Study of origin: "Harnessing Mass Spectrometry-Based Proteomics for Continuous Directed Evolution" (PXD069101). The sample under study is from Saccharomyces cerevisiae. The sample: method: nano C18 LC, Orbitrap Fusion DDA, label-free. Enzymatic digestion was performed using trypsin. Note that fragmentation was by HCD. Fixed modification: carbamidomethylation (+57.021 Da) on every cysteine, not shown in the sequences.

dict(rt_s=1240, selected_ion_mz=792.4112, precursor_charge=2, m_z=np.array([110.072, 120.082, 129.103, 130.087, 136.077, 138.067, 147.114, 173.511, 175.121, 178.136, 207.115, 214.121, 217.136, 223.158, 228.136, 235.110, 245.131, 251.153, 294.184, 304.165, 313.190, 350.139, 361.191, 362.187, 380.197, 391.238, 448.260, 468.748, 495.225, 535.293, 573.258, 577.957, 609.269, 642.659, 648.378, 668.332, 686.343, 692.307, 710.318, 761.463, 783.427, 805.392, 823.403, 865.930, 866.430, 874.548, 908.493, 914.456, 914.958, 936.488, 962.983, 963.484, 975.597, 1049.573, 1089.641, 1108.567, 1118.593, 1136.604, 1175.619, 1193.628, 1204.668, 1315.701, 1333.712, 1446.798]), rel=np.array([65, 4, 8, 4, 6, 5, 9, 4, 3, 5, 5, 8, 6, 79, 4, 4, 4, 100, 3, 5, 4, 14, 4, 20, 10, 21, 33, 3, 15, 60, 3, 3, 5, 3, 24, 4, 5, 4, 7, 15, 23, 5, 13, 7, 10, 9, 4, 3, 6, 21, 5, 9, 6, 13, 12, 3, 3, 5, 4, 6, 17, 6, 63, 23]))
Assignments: nothing assigned
Best match: not identified